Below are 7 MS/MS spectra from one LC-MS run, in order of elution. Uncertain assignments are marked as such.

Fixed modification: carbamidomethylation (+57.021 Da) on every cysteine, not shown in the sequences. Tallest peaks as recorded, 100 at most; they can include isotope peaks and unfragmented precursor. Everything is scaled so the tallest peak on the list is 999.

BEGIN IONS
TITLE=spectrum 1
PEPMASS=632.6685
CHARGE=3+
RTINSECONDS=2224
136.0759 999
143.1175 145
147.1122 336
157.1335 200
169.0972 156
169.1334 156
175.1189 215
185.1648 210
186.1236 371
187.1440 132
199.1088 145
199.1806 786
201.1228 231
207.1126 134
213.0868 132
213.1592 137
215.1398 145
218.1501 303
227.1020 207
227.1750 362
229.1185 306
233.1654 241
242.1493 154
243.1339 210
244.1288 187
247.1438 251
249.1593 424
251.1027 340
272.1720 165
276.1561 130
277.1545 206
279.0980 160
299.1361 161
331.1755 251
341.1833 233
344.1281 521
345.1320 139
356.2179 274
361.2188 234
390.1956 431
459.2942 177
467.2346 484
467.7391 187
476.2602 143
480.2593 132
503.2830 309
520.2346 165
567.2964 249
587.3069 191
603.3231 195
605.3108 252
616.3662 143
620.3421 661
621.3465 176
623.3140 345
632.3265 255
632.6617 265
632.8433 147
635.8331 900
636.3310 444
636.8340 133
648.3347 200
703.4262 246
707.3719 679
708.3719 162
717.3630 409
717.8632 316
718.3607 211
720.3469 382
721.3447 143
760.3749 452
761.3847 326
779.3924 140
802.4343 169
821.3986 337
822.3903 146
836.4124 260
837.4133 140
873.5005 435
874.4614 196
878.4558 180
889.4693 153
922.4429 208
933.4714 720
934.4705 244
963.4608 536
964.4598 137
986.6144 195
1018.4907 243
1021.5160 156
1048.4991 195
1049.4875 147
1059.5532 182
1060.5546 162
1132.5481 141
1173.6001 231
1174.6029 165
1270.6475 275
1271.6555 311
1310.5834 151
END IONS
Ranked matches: {"GKYIYPNSVIHFDVSR isolated at M+1": 0.99}
Interpreted peaks:
136.0759 → imm Y
169.0972 → b2-17
175.1189 → y1
186.1236 → b2
299.1361 → int(PNS)
331.1755 → b3-18
361.2188 → y3
587.3069 → y10^2
605.3108 → y5-18
623.3140 → y5
635.8331 → y11^2
636.3310 → y11^2+i
636.8340 → y11^2+2i
717.3630 → y12^2
717.8632 → y12^2+i
718.3607 → y12^2+2i
760.3749 → y6
761.3847 → y6+i
1059.5532 → y9
1060.5546 → y9+i
1173.6001 → y10
1174.6029 → y10+i
1270.6475 → y11
1271.6555 → y11+i

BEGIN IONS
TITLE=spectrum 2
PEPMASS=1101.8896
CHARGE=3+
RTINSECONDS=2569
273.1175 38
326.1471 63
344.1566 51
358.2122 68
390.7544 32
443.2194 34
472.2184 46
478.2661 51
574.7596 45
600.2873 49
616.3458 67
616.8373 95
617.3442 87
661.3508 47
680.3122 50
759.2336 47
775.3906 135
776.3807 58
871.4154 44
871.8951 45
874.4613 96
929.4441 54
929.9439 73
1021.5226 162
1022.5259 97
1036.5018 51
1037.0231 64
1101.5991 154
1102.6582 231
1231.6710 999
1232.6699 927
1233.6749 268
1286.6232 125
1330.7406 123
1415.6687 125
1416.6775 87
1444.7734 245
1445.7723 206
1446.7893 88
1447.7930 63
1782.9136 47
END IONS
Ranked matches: {"GNTAQGATKPCTVETGANVNVPLFVNQGDTLK isolated at M+2": 0.75, "GNTAQGATKPCTVETGAN(+0.98)VNVPLFVNQGDTLK isolated at M+1": 0.10}
Interpreted peaks (top candidate):
273.1175 → b3
326.1471 → b4-18
344.1566 → b4
358.2122 → int(PLF)
472.2184 → b5
616.3458 → y11^2
661.3508 → y6
775.3906 → y7
874.4613 → y8
929.4441 → b19^2
929.9439 → b19^2+i
1021.5226 → y9
1022.5259 → y9+i
1231.6710 → y11
1232.6699 → y11+i
1233.6749 → y11+2i
1286.6232 → b13
1330.7406 → y12
1415.6687 → b14
1416.6775 → b14+i
1444.7734 → y13
1445.7723 → y13+i

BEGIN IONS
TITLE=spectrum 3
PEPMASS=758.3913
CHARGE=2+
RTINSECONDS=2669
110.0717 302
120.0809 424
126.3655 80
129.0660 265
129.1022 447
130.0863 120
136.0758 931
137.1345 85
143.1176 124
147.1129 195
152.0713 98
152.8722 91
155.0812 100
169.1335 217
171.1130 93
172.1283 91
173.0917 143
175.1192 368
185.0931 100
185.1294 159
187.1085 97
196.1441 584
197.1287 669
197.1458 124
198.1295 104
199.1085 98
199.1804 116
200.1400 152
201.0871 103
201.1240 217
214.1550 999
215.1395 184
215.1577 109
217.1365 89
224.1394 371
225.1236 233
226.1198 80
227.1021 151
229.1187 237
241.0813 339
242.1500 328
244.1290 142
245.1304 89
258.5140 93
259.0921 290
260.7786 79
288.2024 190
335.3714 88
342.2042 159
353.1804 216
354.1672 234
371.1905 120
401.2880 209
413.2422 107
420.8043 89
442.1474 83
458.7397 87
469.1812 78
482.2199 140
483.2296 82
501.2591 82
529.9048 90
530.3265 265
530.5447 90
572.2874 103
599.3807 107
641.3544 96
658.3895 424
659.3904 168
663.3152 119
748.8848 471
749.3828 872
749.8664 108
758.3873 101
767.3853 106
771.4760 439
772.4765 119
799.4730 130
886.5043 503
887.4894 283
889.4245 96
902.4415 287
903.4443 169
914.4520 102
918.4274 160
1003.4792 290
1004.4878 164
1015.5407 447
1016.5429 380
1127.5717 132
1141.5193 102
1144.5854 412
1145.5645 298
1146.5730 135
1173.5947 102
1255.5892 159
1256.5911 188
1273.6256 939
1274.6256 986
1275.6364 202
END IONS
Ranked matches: {"QIEEEDLQEILR isolated at M+1": 0.99}
Interpreted peaks:
175.1192 → y1
201.1240 → int(DL-28)
214.1550 → a2
215.1577 → a2+i
224.1394 → b2-18
225.1236 → b2-17
229.1187 → int(DL)
241.0813 → int(EE-18)
242.1500 → b2
259.0921 → int(EE)
288.2024 → y2
353.1804 → b3-18
354.1672 → b3-17
371.1905 → b3
401.2880 → y3
482.2199 → b4-18
530.3265 → y4
641.3544 → y5-17
658.3895 → y5
659.3904 → y5+i
748.8848 → precursor-18^2
749.3828 → precursor-17^2
771.4760 → y6
772.4765 → y6+i
886.5043 → y7
1015.5407 → y8
1016.5429 → y8+i
1127.5717 → y9-17
1144.5854 → y9
1256.5911 → y10-17
1273.6256 → y10
1274.6256 → y10+i
1275.6364 → y10+2i

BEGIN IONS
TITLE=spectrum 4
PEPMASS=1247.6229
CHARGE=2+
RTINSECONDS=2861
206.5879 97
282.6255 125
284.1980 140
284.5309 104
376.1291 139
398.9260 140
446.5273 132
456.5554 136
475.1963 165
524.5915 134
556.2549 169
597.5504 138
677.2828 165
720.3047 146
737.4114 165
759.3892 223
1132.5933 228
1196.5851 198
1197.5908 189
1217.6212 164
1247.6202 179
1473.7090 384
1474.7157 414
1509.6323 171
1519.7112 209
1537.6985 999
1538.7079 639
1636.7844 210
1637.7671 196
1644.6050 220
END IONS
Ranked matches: {"GLIVSCQVVPEDPIYTDDM(+15.99)VVK isolated at M+1": 0.55}
Interpreted peaks:
284.1980 → b3
376.1291 → int(SCQ)
475.1963 → int(VSCQ)
759.3892 → y7-64
1132.5933 → y10-64
1196.5851 → y10
1197.5908 → y10+i
1247.6202 → y11-64
1473.7090 → y13-64
1474.7157 → y13-64+i
1519.7112 → y13-18
1537.6985 → y13
1538.7079 → y13+i
1636.7844 → y14

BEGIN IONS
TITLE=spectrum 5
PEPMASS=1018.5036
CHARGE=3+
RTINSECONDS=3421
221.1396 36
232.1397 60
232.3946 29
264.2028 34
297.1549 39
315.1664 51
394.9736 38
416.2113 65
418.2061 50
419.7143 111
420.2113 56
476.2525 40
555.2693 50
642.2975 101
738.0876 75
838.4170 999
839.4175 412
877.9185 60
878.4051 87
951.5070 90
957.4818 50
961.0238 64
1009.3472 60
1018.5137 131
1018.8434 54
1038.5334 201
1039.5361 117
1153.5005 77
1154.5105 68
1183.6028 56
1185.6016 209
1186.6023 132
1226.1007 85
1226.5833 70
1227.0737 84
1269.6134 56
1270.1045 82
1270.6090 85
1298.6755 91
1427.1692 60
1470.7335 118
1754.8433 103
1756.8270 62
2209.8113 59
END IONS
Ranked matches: {"VTSNLSPWFHEVNAGDIFSIPVSHGEGR isolated at M+1": 0.75, "VTSN(+0.98)LSPWFHEVNAGDIFSIPVSHGEGR": 0.10}
Interpreted peaks (top candidate):
232.1397 → y2
297.1549 → int(SNL-18)
315.1664 → int(SNL)
418.2061 → y4
419.7143 → y8^2
476.2525 → y9^2
555.2693 → y5
642.2975 → y6
838.4170 → y8
839.4175 → y8+i
877.9185 → b16^2
951.5070 → y9
1038.5334 → y10
1039.5361 → y10+i
1185.6016 → y11
1186.6023 → y11+i
1226.1007 → y22^2
1269.6134 → y23^2
1270.1045 → y23^2+i
1270.6090 → y23^2+2i
1298.6755 → y12
1470.7335 → y14
1754.8433 → b16

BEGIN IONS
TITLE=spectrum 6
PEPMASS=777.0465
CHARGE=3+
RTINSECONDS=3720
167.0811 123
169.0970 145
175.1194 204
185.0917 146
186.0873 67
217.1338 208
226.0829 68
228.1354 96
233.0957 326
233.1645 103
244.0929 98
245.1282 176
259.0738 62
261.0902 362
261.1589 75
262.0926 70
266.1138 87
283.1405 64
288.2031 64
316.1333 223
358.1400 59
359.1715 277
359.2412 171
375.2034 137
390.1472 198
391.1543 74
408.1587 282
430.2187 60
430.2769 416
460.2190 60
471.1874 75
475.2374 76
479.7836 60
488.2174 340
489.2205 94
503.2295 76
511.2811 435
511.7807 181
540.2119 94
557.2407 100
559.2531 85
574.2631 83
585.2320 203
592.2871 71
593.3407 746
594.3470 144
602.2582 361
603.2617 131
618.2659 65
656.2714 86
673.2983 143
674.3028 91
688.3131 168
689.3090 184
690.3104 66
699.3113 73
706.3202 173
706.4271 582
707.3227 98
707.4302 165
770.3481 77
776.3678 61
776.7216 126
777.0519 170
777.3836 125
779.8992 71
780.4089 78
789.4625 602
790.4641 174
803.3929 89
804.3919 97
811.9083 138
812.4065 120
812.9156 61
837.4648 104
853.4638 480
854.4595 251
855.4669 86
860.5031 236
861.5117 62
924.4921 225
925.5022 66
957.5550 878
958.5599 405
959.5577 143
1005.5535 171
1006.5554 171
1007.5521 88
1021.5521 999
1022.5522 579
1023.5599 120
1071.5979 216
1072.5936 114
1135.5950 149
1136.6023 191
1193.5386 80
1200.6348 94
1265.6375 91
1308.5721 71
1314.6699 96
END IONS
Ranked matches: {"EMFLNAPFNENPAM(+15.99)LYAAIR isolated at M+1": 0.99}
Interpreted peaks:
169.0970 → int(AP)
175.1194 → y1
186.0873 → int(NA)
217.1338 → int(PF-28)
226.0829 → int(NE-18)
228.1354 → int(LN)
233.0957 → a2
233.1645 → int(FL-28)
244.0929 → int(NE)
245.1282 → int(PF)
261.0902 → b2
261.1589 → int(FL)
262.0926 → b2+i
283.1405 → int(NAP)
288.2031 → y2
316.1333 → int(PAM(+15.99))
359.1715 → int(PFN)
359.2412 → y3
375.2034 → int(FLN)
390.1472 → b3-18
391.1543 → b3-18+i
408.1587 → b3
430.2769 → y4
488.2174 → int(PFNE)
489.2205 → int(PFNE)+i
503.2295 → b4-18
511.2811 → y9^2
511.7807 → y9^2+i
593.3407 → y5
594.3470 → y5+i
602.2582 → int(PFNEN)
603.2617 → int(PFNEN)+i
618.2659 → b5-17
688.3131 → b6-18
689.3090 → b6-17
690.3104 → b6-17+i
699.3113 → int(PFNENP)
706.3202 → b6
706.4271 → y6
707.3227 → b6+i
707.4302 → y6+i
789.4625 → y7-64
790.4641 → y7-64+i
803.3929 → y14-17^2
811.9083 → y14^2
812.4065 → y14^2+i
812.9156 → y14^2+2i
853.4638 → y7
854.4595 → y7+i
855.4669 → y7+2i
860.5031 → y8-64
861.5117 → y8-64+i
924.4921 → y8
925.5022 → y8+i
957.5550 → y9-64
958.5599 → y9-64+i
959.5577 → y9-64+2i
1021.5521 → y9
1022.5522 → y9+i
1023.5599 → y9+2i
1071.5979 → y10-64
1072.5936 → y10-64+i
1135.5950 → y10
1136.6023 → y10+i
1193.5386 → b10
1200.6348 → y11-64

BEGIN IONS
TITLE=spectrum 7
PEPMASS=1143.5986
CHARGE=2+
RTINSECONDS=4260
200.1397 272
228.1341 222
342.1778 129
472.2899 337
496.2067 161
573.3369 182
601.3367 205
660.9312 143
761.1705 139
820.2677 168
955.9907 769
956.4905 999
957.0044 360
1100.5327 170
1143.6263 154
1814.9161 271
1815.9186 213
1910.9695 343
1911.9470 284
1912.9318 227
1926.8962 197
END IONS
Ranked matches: {"NIFPPADDIFNAFHLTPLSR isolated at M+1": 0.55}
Interpreted peaks:
200.1397 → a2
228.1341 → b2
472.2899 → y4
496.2067 → int(PPADD)
573.3369 → y5
955.9907 → b17^2
956.4905 → b17^2+i
1910.9695 → b17

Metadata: The study's record names Anaerostipes caccae and Pseudoramibacter alactolyticus. Sample details: material: cells; time: mid-exponential phase. Digested with trypsin. Instrument used: Q Exactive. Fragmentation used: HCD.